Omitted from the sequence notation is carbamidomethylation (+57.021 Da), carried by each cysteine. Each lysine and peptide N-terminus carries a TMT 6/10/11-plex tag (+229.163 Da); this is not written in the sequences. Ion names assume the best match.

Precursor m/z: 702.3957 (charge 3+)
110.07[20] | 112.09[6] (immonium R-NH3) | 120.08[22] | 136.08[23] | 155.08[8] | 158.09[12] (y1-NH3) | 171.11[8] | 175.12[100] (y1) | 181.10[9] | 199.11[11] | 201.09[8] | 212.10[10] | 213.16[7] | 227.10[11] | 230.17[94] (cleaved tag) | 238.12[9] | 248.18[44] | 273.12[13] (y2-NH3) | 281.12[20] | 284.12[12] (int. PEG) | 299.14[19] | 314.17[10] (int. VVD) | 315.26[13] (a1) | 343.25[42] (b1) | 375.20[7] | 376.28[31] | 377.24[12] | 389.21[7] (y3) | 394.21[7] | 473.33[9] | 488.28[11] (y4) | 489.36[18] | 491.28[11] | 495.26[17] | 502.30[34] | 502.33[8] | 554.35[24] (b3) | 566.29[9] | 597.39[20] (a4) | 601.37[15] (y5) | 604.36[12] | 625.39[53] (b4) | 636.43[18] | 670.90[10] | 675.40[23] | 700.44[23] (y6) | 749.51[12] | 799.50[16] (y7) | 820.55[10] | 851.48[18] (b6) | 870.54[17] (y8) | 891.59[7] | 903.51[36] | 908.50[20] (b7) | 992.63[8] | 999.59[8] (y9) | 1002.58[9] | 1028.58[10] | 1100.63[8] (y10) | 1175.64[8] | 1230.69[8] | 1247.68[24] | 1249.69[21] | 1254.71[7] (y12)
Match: LPNAPEGPTEAVVLVVDR (prob. 0.99)
Calculated mass: 2104.1731 Da
Mass error: -3.7 ppm
Explained intensity: 47%
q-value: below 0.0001
Measured neutral mass: 2104.165 Da
Order not shown by the fragments: P2-N3, P5-E6, V16-D17

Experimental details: Source organism: Synechococcus elongatus PCC 7942 = FACHB-805. Experimental condition: strain: PCC 7942; method: TMT labelling, nanoLC-MS/MS Q Exactive HF-X, HCD DDA; mixed conditions: uninduced, 2 h induced, 4 h induced degron system (3 replicates each). Protease for the digest: trypsin.